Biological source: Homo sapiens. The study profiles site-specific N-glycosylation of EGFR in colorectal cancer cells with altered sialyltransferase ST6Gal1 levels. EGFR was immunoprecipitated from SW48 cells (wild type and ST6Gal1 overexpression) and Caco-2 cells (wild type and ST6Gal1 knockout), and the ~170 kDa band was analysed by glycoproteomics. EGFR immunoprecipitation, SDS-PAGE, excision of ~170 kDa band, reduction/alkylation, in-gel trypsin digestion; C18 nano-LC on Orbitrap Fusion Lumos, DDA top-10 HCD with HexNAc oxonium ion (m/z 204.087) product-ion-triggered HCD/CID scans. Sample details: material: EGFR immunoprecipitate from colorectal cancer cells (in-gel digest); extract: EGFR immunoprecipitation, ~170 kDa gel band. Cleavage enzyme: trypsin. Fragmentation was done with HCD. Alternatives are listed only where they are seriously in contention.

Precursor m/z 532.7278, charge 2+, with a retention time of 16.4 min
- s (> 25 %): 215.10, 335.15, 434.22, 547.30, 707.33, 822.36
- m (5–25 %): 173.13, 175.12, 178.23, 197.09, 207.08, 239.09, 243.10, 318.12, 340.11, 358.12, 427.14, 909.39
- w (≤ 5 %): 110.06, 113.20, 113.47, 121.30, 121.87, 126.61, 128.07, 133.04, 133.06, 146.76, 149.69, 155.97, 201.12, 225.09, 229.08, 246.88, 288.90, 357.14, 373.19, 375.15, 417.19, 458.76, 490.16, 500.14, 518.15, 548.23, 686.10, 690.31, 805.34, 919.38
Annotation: 128.07 -> a1, 133.04 -> imm. C(cam), 175.12 -> y1, 215.10 -> a2, 225.09 -> b2-H2O, 243.10 -> b2, 318.12 -> y2-NH3, 335.15 -> y2, 340.11 -> b3-H2O, 358.12 -> b3, 373.19 -> int(C[+57.0215]LV), 417.19 -> y3-NH3, 434.22 -> y3, 490.16 -> a4, 500.14 -> b4-H2O, 518.15 -> b4, 547.30 -> y4, 690.31 -> y5-NH3, 707.33 -> y5, 805.34 -> y6-NH3, 822.36 -> y6, 909.39 -> y7
Peptide candidates:
  [+26.0157]-ESDC[+57.0215]LVC[+57.0215]R, 0.90
Monoisotopic mass: 1063.4427 Da
Precursor mass error: -1.5 ppm
Explained intensity: 81%
Bond coverage: 7 of 7
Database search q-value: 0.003
Species: Homo sapiens
Order not shown by the fragments: none